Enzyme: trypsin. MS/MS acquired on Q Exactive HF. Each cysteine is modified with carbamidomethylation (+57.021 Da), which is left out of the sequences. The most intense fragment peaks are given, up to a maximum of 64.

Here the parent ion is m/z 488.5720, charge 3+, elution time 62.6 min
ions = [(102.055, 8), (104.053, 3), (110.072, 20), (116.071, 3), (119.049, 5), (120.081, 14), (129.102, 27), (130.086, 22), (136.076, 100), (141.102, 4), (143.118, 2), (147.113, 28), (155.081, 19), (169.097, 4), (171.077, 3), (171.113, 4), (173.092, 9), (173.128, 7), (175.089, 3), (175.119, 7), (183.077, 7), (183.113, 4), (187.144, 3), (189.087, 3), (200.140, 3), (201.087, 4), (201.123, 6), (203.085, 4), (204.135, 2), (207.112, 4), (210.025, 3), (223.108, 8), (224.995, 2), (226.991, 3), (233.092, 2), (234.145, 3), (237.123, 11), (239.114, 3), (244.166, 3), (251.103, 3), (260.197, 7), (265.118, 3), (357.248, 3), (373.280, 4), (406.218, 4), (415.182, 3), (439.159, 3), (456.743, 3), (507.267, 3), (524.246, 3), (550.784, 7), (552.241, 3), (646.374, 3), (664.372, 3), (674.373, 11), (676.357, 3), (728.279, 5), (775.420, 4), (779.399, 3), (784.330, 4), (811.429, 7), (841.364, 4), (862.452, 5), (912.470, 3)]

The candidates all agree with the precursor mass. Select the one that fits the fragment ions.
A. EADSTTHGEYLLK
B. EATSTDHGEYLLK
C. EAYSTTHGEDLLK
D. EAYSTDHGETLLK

Result: C, EAYSTTHGEDLLK.

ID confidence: 99%
Assigned peaks: 102.055: a1, 110.072: immonium H, 129.102: y1-18, 130.086: y1-17, 136.076: immonium Y, 147.113: y1, 171.077: internal-ST-18, 173.092: a2, 183.077: b2-18, 187.144: y3^2+, 189.087: internal-ST, 201.087: b2, 223.108: internal-YS-28, 233.092: internal-YS-18, 239.114: internal-TH, 251.103: internal-YS, 260.197: y2, 373.280: y3, 406.218: y7^2+, 415.182: b8-18^2+, 439.159: internal-HGED, 456.743: y8^2+, 507.267: y9^2+, 550.784: y10^2+, 674.373: y6, 811.429: y7, 912.470: y8